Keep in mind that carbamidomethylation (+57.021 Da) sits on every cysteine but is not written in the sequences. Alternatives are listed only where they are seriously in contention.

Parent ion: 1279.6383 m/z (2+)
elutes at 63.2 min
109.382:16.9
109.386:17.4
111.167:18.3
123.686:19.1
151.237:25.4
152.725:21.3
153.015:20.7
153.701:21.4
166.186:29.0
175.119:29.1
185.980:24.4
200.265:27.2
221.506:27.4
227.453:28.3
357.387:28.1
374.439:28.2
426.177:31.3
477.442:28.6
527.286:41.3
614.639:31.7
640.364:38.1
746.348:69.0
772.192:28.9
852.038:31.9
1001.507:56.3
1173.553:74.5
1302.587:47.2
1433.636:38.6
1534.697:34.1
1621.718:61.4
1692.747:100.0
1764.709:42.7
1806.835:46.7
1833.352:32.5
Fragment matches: {"y1": 175.119, "y8": 1001.507, "y10": 1173.553, "y11": 1302.587, "y12": 1433.636, "y13": 1534.697, "y14": 1621.718, "y15": 1692.747}
Leading candidate: INEVILALASTMEGDTTNFYISR 90%
Mods: none | Molecular formula: C112H180N28O38S | Calculated monoisotopic mass: 2557.2734 Da | Mass error: -4.4 ppm | Matched intensity: 36% | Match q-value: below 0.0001 | Order not shown by the fragments: I1-L8, G14-D15, T16-S22

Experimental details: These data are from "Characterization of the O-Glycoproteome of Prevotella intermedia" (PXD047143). Sample source (organism): Prevotella intermedia ATCC 25611 = DSM 20706. Conditions of this sample: strain: ATCC 25611. Digest: trypsin. Measured on Orbitrap Fusion Lumos.